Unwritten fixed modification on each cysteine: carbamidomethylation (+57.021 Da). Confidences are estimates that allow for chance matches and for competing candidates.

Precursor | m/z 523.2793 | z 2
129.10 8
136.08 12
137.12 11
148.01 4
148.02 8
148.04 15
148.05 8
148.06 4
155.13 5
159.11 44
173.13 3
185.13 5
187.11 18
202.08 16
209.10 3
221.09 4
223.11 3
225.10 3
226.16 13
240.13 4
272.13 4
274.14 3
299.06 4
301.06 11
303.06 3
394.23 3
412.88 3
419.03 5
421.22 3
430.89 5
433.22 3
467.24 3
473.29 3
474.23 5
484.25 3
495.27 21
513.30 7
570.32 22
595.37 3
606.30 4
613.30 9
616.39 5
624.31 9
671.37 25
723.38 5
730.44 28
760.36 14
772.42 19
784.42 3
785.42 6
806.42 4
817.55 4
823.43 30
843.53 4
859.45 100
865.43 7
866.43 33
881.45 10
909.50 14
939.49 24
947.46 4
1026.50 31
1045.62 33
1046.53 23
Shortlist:
* SVSTTGSLQR[+10.0083] (near certain, 99%)
Elemental formula: C35[13C]6H74N10[15N]4O17 | Calculated monoisotopic mass: 1044.5439 Da | Share of listed intensity explained: 32% | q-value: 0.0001 | Order not fixed by the main ion series: S1-V2, G6-Q9
Explained peaks:
129.10 8 ?
136.08 12 ?
137.12 11 ?
148.01 4 ?
148.02 8 ?
148.04 15 ?
148.05 8 ?
148.06 4 ?
155.13 5 ?
159.11 44 a2
173.13 3 ?
185.13 5 y1
187.11 18 b2
202.08 16 ?
209.10 3 ?
221.09 4 ?
223.11 3 ?
225.10 3 ?
226.16 13 ?
240.13 4 ?
272.13 4 ?
274.14 3 b3
299.06 4 ?
301.06 11 ?
303.06 3 ?
394.23 3 ?
412.88 3 ?
419.03 5 ?
421.22 3 y8-H2O++
430.89 5 ?
433.22 3 ?
467.24 3 ?
473.29 3 ?
474.23 5 ?
484.25 3 ?
495.27 21 ?
513.30 7 ?
570.32 22 y5
595.37 3 ?
606.30 4 ?
613.30 9 ?
616.39 5 ?
624.31 9 ?
671.37 25 y6
723.38 5 ?
730.44 28 ?
760.36 14 ?
772.42 19 y7
784.42 3 ?
785.42 6 ?
806.42 4 ?
817.55 4 ?
823.43 30 ?
843.53 4 ?
859.45 100 y8
865.43 7 ?
866.43 33 ?
881.45 10 ?
909.50 14 ?
939.49 24 ?
947.46 4 ?
1026.50 31 ?
1045.62 33 ?
1046.53 23 ?

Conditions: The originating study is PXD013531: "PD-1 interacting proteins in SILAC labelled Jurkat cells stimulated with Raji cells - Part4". The sample originates from Homo sapiens. Experimental condition: strain: Jurkat T cells with heavy-labelled Raji B cells; material: PD-1-OST affinity-purified complexes from cell lysate; extract: Strep-Tactin affinity purification. The digesting enzyme was trypsin. The mass spectrometer used for acquisition was Orbitrap Fusion Lumos. Multiply charged fragments may be listed at their singly charged m/z, since the data were charge-deconvoluted.